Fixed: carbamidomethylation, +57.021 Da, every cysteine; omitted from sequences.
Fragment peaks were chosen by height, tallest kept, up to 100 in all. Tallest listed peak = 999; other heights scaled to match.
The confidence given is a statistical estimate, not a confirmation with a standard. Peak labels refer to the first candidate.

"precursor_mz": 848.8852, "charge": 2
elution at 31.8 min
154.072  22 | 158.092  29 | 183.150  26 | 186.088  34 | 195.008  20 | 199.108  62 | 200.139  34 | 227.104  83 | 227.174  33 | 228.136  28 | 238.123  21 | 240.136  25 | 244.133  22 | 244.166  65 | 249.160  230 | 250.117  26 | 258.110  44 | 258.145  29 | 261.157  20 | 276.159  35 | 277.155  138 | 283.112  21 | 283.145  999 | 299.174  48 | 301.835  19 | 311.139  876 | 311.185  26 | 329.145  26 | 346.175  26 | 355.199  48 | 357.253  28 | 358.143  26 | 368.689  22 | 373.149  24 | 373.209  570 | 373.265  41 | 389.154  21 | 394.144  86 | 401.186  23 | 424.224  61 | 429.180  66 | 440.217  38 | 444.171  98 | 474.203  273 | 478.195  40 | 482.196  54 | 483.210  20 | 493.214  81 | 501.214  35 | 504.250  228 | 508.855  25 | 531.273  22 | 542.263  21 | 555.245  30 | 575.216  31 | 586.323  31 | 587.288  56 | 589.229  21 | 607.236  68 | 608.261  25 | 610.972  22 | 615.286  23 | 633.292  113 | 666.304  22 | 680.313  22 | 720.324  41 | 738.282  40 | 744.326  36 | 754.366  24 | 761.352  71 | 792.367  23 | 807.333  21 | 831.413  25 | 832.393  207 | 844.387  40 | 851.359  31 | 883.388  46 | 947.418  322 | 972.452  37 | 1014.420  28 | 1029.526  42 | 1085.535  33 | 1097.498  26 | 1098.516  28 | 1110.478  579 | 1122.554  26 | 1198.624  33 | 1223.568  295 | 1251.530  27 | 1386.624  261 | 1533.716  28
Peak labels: 276.159 -> y2 +EK | 373.209 -> y3 +P | 504.250 -> y4 +M | 633.292 -> y5 +E | 761.352 -> y6 +Q | 832.393 -> y7 +A | 947.418 -> y8 +D | 1110.478 -> y9 +Y | 1223.568 -> y10 +L | 1386.624 -> y11 +Y | 311.139 -> b2 +YF | 474.203 -> b3 +Y | 587.288 -> b4 +L | 258.145 -> y2-H2O | 355.199 -> y3-H2O | 615.286 -> y5-H2O | 744.326 -> y6-NH3 | 283.145 -> a2 | 199.108 -> int PE-CO | 227.104 -> int PE | 249.160 -> int YL-CO | 258.110 -> int QE | 277.155 -> int YL | 329.145 -> int AQE | 358.143 -> int EMP | 424.224 -> int FYL | 440.217 -> int YLY | 444.171 -> int DAQE | 478.195 -> int YDAQ | 555.245 -> int YLYD
Best match: YFYLYDAQEMPEK (confidence 0.99)
Mods: none; Formula: C80H109N15O24S; Error: +4.0 ppm; Explained intensity: 75%; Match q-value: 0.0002; Observed mass: 1695.756 Da

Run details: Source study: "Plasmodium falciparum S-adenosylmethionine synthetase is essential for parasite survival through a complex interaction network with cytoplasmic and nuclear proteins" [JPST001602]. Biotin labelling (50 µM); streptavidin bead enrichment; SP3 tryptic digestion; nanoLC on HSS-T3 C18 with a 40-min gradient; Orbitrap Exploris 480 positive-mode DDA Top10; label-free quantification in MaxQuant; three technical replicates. Experimental condition: organism: Plasmodium falciparum; strain: NF54; extract: streptavidin pull-down of biotinylated proteins; method: nanoLC-MS/MS Orbitrap Exploris 480 DDA positive mode. The proteins underwent trypsin digestion. Dissociation method: HCD.